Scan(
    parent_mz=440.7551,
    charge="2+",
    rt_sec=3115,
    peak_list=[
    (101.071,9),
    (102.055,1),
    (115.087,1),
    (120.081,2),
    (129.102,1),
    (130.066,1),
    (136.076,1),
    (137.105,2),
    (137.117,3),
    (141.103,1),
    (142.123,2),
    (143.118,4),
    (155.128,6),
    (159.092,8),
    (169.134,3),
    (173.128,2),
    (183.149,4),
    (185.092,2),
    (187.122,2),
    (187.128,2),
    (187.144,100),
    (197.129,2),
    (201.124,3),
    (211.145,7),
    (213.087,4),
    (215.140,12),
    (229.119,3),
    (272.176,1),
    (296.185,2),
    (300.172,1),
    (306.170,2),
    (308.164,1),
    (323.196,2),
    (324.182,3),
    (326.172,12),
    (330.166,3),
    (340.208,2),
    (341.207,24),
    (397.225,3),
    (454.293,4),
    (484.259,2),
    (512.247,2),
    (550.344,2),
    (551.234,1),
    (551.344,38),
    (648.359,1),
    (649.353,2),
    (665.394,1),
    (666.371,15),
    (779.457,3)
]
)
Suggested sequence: TLDPLWK[+8.0142], secure, 99%
Modified residues: a heavy SILAC label on K7; Chemical formula: C36[13C]6H65N7[15N]2O11; Theoretical neutral mass: 879.4946 Da; Backbone bonds with an ion: 6 of 6; Source protein: Serine/threonine-protein kinase MRCK beta (CDC42BPB, Q9Y5S2); Protein positions: 858-864; Residues whose order the peaks leave open: none
Annotated peaks: 155.128 -> y1; 341.207 -> y2; 454.293 -> y3; 551.344 -> y4; 666.371 -> y5; 779.457 -> y6; 215.140 -> b2; 330.166 -> b3; 137.117 -> y1-18; 323.196 -> y2-18; 324.182 -> y2-17; 648.359 -> y5-18; 197.129 -> b2-18; 187.144 -> a2; 183.149 -> internal PL-28; 185.092 -> internal DP-28; 201.124 -> internal LD-28; 211.145 -> internal PL; 213.087 -> internal DP; 229.119 -> internal LD; 272.176 -> internal LW-28; 300.172 -> internal LW; 326.172 -> internal LDP; 397.225 -> internal PLW; 159.092 -> imm(W)

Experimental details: Derived from Homo sapiens. Recorded for this sample: strain: HAP1; material: cells; dose: 5 µM; time: 4 hours; extract: diGly (ubiquitin remnant) peptide enrichment. Proteins were proteolysed with trypsin. Fragmentation by HCD; spectra measured on Q Exactive Plus.